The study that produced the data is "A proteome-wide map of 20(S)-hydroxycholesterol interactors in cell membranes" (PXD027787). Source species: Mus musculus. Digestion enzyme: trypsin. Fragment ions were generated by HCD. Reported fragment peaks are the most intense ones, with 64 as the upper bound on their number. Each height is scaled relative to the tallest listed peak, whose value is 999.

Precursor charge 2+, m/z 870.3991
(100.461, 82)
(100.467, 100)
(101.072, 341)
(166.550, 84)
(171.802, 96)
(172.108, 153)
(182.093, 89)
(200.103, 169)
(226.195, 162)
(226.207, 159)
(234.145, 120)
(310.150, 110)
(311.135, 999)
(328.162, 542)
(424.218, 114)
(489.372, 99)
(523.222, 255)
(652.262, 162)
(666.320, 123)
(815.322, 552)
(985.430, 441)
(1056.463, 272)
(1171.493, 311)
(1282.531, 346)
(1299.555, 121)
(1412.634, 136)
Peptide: QAQLQDAGIYEC(+57.02)ESK
ID confidence: very strong
PTMs: carbamidomethylation on C12
Bonds covered: 10 of 14
Species: Mus musculus
Interpreted peaks: 311.135 (b3-NH3), 815.322 (y6), 328.162 (b3), 985.430 (y8), 1282.531 (y11-NH3), 101.072 (a1), 1171.493 (y10), 1056.463 (y9), 523.222 (y4), 200.103 (b2), 652.262 (y5), 172.108 (a2), 1412.634 (y12), 666.320 (b6-H2O), 1299.555 (y11), 234.145 (y2), 424.218 (b4-NH3), 310.150 (b3-H2O), 182.093 (b2-H2O)